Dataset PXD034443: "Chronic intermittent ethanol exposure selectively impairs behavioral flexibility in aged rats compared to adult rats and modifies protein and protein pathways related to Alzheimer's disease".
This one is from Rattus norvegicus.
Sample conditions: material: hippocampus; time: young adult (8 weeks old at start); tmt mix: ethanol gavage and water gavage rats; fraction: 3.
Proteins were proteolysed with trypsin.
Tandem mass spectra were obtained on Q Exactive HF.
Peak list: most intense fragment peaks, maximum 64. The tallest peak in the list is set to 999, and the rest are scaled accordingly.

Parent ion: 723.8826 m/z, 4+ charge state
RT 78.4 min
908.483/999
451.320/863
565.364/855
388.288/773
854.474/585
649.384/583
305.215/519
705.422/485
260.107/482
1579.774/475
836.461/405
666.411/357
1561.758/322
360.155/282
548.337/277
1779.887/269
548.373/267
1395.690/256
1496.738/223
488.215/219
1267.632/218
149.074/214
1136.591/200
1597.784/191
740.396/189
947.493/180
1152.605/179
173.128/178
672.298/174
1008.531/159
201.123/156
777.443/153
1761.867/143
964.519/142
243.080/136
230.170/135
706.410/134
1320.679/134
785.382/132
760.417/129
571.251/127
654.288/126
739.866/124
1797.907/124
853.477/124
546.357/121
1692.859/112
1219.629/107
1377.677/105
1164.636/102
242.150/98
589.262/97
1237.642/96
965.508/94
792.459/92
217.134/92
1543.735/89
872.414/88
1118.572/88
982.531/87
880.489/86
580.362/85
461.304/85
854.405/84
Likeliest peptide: MQTDK[+304.2071]PFDQTTISLQMGTNK[+304.2071]
Reliability: 0.98
Modifications: a TMTpro tag on K5 and a TMTpro tag on K20
Elemental formula: C112[13C]14H208N28[15N]4O40S2
Calculated mass: 2891.5018 Da
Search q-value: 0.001
Peak identities:
908.483/999 <b5>
451.320/863 <y1>
565.364/855 <y2>
388.288/773 <none>
854.474/585 <y5>
649.384/583 <y3-NH3>
305.215/519 <intact tag>
705.422/485 <y4-H2O>
260.107/482 <b2>
1579.774/475 <b11-H2O>
836.461/405 <y5-H2O>
666.411/357 <y3>
1561.758/322 <none>
360.155/282 <internal PFD>
548.337/277 <y2-NH3>
1779.887/269 <b13-H2O>
548.373/267 <none>
1395.690/256 <b9>
1496.738/223 <b10>
488.215/219 <internal PFDQ>
1267.632/218 <b8>
149.074/214 <none>
1136.591/200 <none>
1597.784/191 <b11>
740.396/189 <none>
947.493/180 <none>
1152.605/179 <b7>
173.128/178 <internal IS-CO>
672.298/174 <none>
1008.531/159 <none>
201.123/156 <internal IS>
777.443/153 <internal QTDK[+304.2071]>
1761.867/143 <none>
964.519/142 <y6-H2O>
243.080/136 <b2-NH3>
230.170/135 <none>
706.410/134 <y4-NH3>
1320.679/134 <none>
785.382/132 <none>
760.417/129 <none>
571.251/127 <none>
654.288/126 <none>
739.866/124 <b10-H2O^2>
1797.907/124 <b13>
853.477/124 <none>
546.357/121 <none>
1692.859/112 <b12-H2O>
1219.629/107 <none>
1377.677/105 <b9-H2O>
1164.636/102 <y8-H2O>
242.150/98 <internal LQ>
589.262/97 <internal PFDQT>
1237.642/96 <none>
965.508/94 <y6-NH3>
792.459/92 <internal DK[+304.2071]PF>
217.134/92 <none>
1543.735/89 <none>
872.414/88 <none>
1118.572/88 <none>
982.531/87 <y6>
880.489/86 <a5>
580.362/85 <none>
461.304/85 <none>
854.405/84 <none>